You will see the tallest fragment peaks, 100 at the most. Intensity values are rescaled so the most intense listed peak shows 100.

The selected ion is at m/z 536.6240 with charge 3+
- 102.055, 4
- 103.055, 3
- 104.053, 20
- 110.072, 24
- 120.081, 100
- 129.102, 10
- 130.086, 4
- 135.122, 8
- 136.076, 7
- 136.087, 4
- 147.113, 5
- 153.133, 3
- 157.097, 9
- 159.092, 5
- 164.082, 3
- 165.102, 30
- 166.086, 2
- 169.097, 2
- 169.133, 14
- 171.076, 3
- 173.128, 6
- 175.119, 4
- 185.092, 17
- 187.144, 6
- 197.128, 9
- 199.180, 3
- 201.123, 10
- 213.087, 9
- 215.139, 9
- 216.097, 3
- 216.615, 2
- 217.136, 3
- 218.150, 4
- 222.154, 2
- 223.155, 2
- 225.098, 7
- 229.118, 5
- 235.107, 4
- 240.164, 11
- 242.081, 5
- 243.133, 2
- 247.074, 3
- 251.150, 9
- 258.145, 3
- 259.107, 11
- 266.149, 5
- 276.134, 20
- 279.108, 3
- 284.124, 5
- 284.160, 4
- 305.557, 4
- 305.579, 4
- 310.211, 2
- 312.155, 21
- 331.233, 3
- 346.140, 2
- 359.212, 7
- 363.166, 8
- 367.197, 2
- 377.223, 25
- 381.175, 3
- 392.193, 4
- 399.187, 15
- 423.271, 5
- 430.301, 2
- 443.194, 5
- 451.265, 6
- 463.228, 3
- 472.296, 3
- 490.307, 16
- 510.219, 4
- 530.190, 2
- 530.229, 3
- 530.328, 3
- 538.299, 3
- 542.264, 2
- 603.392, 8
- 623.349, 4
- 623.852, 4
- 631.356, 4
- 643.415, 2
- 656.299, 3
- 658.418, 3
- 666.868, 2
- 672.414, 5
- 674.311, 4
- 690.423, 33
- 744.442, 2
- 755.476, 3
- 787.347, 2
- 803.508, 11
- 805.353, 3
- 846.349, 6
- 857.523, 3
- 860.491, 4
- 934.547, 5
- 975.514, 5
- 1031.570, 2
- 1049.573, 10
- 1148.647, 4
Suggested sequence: FQSPVDMLSILHSK(+6)
Confidence in the match: very strong
Mods: a heavy SILAC label on K14
Formula: C66[13C]6H116N18O21S
Error: +1.1 ppm
Share of listed intensity explained: 69%
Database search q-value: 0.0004
Protein: Nebulin (Neb, A0A571BF58)
Protein positions: 4781-4794
Species: Mus musculus
Neutral mass: 1606.850 Da
Order not shown by the fragments: F1-Q2
Peak annotations:
104.053 immonium M
110.072 immonium H
120.081 immonium F
135.122 y1-H2O
153.133 y1
157.097 SP-CO internal
169.133 PV-CO internal
173.128 LS-CO internal
185.092 SP internal
197.128 PV internal
201.123 LS internal
216.097 QS internal
222.154 y2-H2O
223.155 LH-CO internal
225.098 HS internal
240.164 y2
247.074 DM internal
251.150 LH internal
259.107 b2-NH3
266.149 SPV-H2O internal
276.134 b2
284.160 SPV internal
312.155 PVD internal
346.140 b3-NH3
359.212 y3-H2O
363.166 b3
377.223 y3
399.187 SPVD internal
443.194 b4-NH3
451.265 SILH internal
472.296 y4-H2O
490.307 y4
542.264 b5-NH3
603.392 y5
623.349 y11++
623.852 y11++ isotope
656.299 b6-H2O
666.868 y12++
672.414 y6-H2O
674.311 b6
690.423 y6
787.347 b7-H2O
803.508 y7
805.353 b7
934.547 y8
1031.570 y9-H2O
1049.573 y9
1148.647 y10

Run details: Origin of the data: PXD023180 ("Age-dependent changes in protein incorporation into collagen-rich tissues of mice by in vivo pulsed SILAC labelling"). Sample organism: Mus musculus. Experimental condition: treatment: pulsed SILAC heavy lysine diet. The sample was digested using trypsin. The data were collected using HCD fragmentation.